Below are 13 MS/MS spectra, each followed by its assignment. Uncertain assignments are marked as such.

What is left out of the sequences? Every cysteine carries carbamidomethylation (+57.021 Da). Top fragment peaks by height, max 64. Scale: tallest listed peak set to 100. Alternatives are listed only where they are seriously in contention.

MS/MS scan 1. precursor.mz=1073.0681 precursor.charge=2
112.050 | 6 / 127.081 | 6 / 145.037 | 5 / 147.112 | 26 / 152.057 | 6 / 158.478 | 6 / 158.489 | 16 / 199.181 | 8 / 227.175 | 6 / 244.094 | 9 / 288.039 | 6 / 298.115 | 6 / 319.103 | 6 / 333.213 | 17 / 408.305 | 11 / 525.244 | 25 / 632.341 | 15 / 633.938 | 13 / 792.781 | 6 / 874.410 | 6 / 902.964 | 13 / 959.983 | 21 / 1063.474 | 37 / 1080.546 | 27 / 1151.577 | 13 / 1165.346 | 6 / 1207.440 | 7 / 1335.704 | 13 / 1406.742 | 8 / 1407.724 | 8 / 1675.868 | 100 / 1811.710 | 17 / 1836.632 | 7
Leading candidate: IINEPTAAALAYGLDKGTGNR (highly likely)
Matched intensity: 48%
Residues the ladder does not order: P5-A7, A9-L10, Y12-D15, K16-R21
Marked peaks: 1675.87 y17, 1080.55 y10, 959.98 y19^2, 632.34 y6, 1151.58 y11, 902.96 y18^2, 1335.70 y13, 244.09 int. NE, 1406.74 y14, 199.18 a2, 227.18 b2

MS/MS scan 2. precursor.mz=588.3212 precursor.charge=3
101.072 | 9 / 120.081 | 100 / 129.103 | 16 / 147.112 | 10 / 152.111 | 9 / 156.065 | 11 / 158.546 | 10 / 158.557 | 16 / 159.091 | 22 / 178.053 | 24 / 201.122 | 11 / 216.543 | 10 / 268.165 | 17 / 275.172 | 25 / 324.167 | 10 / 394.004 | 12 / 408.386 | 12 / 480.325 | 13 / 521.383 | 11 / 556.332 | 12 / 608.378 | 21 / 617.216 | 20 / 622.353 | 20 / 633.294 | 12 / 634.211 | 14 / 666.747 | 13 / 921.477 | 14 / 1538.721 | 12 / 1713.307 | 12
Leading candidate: APVIVQFSNGGASFIAGK (highly likely)
Matched intensity: 49%
Residues the ladder does not order: A1-V3, I4-V5, F7-S8, N9-A12, S13-I15, A16-G17
Marked peaks: 120.08 imm(F), 275.17 y3, 608.38 b6, 622.35 y6, 268.17 b3, 129.10 y1-18, 921.48 y10, 480.33 b5, 147.11 y1, 101.07 imm(Q)

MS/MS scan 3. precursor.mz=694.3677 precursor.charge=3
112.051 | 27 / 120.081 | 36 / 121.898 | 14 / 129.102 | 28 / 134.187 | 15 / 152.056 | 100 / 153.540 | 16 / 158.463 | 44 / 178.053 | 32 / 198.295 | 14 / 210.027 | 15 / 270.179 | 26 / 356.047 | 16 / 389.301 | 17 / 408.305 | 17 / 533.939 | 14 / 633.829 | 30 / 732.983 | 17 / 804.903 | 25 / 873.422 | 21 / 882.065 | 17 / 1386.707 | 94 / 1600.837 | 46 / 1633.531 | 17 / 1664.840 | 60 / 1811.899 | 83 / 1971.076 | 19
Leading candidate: VGLFGGAGVGKTVNM(ox)M(ox)ELIR (about even)
Marked peaks: 1386.71 b15-18, 1811.90 y17, 1664.84 y16, 120.08 imm(F), 633.83 y10^2, 129.10 a2, 270.18 b3

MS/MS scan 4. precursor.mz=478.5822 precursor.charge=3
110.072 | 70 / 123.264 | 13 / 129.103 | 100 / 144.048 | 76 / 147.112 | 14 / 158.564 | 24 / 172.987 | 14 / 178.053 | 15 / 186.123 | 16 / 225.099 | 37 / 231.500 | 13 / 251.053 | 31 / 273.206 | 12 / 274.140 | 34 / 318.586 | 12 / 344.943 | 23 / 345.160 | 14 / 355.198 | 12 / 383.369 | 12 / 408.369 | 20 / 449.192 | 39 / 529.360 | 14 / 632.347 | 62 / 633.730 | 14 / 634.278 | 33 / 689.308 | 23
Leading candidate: SHHNVGGLPKEMK (highly likely)
Matched intensity: 45%
Residues the ladder does not order: S1-H2, H3-G7, P9-M12
Marked peaks: 129.10 y1-18, 110.07 imm(H), 632.35 y5, 225.10 b2, 689.31 b7, 147.11 y1, 345.16 b7^2, 355.20 int. PKE

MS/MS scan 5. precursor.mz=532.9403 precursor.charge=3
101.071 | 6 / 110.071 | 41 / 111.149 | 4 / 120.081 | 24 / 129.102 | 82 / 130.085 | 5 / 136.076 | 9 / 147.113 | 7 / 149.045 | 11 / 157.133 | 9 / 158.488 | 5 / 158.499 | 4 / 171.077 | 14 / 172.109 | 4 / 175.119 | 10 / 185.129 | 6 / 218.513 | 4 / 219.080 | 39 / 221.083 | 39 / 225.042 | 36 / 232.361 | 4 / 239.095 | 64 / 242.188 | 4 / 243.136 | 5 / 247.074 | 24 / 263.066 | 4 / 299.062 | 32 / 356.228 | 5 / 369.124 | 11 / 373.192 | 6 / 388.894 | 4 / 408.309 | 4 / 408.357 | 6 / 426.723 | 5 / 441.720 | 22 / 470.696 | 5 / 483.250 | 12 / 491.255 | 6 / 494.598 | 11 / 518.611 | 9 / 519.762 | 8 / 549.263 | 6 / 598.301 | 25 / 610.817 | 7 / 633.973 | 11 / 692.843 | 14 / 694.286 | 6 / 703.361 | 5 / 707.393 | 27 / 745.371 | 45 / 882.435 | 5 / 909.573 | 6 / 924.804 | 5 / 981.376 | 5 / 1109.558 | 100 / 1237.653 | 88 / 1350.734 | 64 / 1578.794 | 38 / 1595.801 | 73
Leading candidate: DMLKAGVHFGHQTR (almost certain)
Matched intensity: 48%
Residues the ladder does not order: G10-T13
Marked peaks: 1109.56 y10, 1237.65 y11, 1350.73 y12, 745.37 y6, 110.07 imm(H), 219.08 a2, 598.30 y5, 247.07 b2, 120.08 imm(F), 441.72 y7^2, 494.60 y13^3, 175.12 y1, 519.76 y9^2, 610.82 y11-17^2, 491.26 y8^2, 101.07 imm(Q), 373.19 y6^2, 882.44 y7, 356.23 int. KAGV, 426.72 b8^2, 242.19 int. LK

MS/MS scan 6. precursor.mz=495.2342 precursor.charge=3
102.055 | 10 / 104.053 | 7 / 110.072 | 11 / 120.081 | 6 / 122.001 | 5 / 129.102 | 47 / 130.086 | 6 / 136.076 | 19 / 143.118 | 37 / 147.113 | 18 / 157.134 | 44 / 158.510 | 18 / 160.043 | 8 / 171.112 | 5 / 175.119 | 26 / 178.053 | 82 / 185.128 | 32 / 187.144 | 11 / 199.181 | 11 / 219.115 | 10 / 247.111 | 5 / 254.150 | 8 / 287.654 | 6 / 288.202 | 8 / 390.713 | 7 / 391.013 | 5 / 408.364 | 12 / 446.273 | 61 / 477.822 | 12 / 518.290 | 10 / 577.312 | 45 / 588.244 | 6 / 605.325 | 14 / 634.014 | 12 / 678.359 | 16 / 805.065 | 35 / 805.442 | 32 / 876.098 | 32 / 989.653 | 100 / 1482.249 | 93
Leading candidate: M(ox)VNSGTEATMSAIR (highly likely)
Matched intensity: 21%
Residues the ladder does not order: M1-V2, N3-A8, S11-A12
Marked peaks: 446.27 y4, 577.31 y5, 175.12 y1, 678.36 y6, 219.12 a2, 102.06 imm(E), 288.20 y2, 104.05 imm(M), 588.24 b6-18, 247.11 b2

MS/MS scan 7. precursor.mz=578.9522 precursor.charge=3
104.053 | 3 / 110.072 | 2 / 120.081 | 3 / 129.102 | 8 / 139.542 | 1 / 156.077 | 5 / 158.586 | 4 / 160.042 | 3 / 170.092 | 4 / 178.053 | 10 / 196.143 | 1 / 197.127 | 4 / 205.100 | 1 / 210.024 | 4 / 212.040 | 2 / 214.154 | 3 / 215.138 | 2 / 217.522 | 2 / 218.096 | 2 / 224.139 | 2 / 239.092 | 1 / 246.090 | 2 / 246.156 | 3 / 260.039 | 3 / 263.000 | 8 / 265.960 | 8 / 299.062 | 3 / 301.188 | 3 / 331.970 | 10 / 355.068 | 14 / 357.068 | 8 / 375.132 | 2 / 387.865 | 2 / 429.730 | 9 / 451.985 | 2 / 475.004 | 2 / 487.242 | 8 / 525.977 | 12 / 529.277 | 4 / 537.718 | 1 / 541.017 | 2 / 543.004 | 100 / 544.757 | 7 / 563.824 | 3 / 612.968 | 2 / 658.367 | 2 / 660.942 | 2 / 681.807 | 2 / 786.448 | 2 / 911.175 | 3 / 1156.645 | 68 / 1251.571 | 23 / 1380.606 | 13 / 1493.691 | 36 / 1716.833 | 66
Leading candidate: QLLEYDDVANDQRR (highly likely)
Matched intensity: 21%
Residues the ladder does not order: Q1-L2, V8-R14
Marked peaks: 1493.69 y12, 1251.57 y10, 1380.61 y11, 429.73 y7^2, 487.24 y8^2, 544.76 y9^2, 214.15 a2, 681.81 y11-18^2, 224.14 b2-18

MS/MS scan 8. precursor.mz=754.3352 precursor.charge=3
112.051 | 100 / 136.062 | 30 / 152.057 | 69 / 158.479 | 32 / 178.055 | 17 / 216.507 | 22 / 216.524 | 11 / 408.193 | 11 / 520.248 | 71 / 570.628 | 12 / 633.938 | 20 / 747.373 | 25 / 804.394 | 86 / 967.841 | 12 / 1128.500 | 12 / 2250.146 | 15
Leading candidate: (pyro)-QFTSSSSM(ox)KGSCGIGGGIGGGSSR (about even)
Marked peaks: 804.39 y10, 520.25 y6, 747.37 y9

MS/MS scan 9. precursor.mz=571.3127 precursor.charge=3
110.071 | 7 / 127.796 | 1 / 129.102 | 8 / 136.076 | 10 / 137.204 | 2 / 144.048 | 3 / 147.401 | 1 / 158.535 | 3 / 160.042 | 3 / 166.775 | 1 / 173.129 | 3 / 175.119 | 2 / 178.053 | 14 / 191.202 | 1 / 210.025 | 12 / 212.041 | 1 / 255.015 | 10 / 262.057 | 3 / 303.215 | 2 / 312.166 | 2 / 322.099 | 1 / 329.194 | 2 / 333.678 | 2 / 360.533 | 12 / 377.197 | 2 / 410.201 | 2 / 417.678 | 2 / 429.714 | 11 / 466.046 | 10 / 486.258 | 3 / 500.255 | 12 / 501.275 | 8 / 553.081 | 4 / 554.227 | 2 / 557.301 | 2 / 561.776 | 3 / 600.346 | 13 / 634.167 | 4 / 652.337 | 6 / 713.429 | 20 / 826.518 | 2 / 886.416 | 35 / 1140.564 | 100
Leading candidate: DSLQHAPHIIVATPGR (highly likely)
Matched intensity: 29%
Residues the ladder does not order: D1-H8, A12-T13, P14-G15
Marked peaks: 886.42 b8, 713.43 y7, 600.35 y6, 500.26 b9^2, 501.28 y5, 110.07 imm(H), 175.12 y1, 826.52 y8, 312.17 y3-17, 329.19 y3

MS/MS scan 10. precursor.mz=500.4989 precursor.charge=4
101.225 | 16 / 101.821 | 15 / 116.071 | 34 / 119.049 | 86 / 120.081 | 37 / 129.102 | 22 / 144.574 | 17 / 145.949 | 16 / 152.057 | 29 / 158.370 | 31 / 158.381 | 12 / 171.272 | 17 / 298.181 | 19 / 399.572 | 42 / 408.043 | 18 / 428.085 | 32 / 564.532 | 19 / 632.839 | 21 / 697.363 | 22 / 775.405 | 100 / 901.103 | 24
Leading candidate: STCTGVEMFRKLLDEGR (about even)
Marked peaks: 775.41 y13^2, 120.08 imm(F), 697.36 y11^2, 632.84 y10^2

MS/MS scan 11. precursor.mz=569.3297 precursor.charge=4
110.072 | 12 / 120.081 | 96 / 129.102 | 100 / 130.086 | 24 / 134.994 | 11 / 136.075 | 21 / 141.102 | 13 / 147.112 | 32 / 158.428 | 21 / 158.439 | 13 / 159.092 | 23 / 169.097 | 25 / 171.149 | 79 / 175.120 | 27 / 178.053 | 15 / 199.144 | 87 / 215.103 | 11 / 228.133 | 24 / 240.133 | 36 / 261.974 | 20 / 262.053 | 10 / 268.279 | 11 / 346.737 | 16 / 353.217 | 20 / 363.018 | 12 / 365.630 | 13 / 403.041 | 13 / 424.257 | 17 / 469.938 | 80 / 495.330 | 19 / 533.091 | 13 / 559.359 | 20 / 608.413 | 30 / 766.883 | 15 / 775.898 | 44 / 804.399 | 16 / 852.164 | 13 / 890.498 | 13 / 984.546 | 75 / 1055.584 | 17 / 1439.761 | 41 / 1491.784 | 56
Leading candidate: VKAPVIVQFSNGGASFIAGKGVK (about even)
Marked peaks: 129.10 y1-18, 120.08 imm(F), 775.90 y16-17^2, 1439.76 y15, 147.11 y1, 608.41 b6, 130.09 y1-17, 559.36 y6, 495.33 b5, 1055.58 b22-18^2, 890.50 y18^2, 141.10 b3-18^2

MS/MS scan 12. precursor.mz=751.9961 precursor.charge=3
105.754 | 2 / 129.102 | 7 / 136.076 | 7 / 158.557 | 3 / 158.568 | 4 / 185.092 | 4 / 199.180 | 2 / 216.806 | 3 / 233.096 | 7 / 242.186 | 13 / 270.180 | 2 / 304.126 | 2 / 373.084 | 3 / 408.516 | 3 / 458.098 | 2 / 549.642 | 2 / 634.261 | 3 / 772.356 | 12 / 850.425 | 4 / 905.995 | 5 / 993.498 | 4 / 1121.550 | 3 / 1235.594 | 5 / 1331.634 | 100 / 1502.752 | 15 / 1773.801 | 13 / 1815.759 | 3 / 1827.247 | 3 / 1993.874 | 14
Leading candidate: EMGYTEPDPRDDLSGMDVAR (about even)
Marked peaks: 1331.63 y12, 1993.87 y18, 1773.80 y16, 772.36 y14^2, 136.08 imm(Y), 233.10 a2

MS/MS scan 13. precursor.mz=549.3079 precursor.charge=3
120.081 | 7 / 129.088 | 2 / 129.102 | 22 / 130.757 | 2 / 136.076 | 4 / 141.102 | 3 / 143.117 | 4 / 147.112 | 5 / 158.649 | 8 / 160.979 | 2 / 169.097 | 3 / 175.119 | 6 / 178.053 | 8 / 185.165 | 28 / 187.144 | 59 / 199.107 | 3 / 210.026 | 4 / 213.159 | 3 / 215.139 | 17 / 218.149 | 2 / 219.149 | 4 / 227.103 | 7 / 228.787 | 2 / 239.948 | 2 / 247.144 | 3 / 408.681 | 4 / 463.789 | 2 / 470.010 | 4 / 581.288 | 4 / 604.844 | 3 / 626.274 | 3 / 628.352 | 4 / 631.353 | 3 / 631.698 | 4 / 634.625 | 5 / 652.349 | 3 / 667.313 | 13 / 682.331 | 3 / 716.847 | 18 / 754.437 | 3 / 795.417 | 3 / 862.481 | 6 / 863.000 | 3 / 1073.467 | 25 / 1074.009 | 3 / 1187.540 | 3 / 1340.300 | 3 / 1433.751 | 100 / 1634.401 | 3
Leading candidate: VLPELNGKLTGMAFR (highly likely)
Matched intensity: 36%
Residues the ladder does not order: V1-L2, P3-K8, G11-F14
Marked peaks: 1433.75 y13, 185.17 a2, 120.08 imm(F), 175.12 y1, 581.29 y5, 682.33 y6, 213.16 b2, 795.42 y7

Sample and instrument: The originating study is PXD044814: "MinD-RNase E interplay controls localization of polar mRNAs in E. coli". Source species: Escherichia coli. The study asks which proteins localize E. coli mRNAs to the cell poles. Polar transcripts tagged with MS2 binding sites, or an untagged binding-site control, were expressed in a minicell-producing strain. Proteins bound to MS2-GFP were pulled down from purified minicells with anti-GFP and identified by LC-MS/MS. Digested with trypsin. What were the spectra measured on? Q Exactive Plus. Where isotope peaks gave a fragment's charge, it was converted to its singly charged m/z.